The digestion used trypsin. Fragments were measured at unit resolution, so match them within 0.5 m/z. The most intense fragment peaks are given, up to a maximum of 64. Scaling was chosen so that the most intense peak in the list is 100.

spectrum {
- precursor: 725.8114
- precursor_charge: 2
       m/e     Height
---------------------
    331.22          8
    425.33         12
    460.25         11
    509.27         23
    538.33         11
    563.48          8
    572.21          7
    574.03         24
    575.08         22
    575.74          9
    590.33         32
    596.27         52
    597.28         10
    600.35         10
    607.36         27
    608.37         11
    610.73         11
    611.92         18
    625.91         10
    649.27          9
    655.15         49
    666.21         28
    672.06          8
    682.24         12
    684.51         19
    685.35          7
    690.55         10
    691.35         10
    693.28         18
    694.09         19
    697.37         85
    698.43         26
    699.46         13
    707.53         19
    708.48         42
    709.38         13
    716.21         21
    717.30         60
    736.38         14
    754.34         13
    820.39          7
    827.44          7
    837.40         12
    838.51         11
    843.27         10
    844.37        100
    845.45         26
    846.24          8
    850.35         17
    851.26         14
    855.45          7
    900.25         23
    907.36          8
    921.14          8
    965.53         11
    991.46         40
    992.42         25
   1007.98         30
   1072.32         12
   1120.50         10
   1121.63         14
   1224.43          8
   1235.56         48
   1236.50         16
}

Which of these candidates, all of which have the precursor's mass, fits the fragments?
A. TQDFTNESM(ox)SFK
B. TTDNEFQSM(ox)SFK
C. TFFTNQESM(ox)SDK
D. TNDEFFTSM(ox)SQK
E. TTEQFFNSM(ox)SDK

Option D. b and y ions with a match: 1 for A, 1 for B, 0 for C, 12 for D and 6 for E.

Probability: 99%
Matched peaks:
mz,ion
331.22,b3
460.25,b4
509.27,y4
590.33,b5-NH3
596.27,y5
597.28,y5 iso1
607.36,b5
608.37,b5 iso1
697.37,y6
698.43,y6 iso1
717.30,parent-H2O 2+
736.38,b6-H2O
754.34,b6
837.40,b7-H2O
844.37,y7
845.45,y7 iso1
855.45,b7
991.46,y8
992.42,y8 iso1
1120.50,y9
1235.56,y10
1236.50,y10 iso1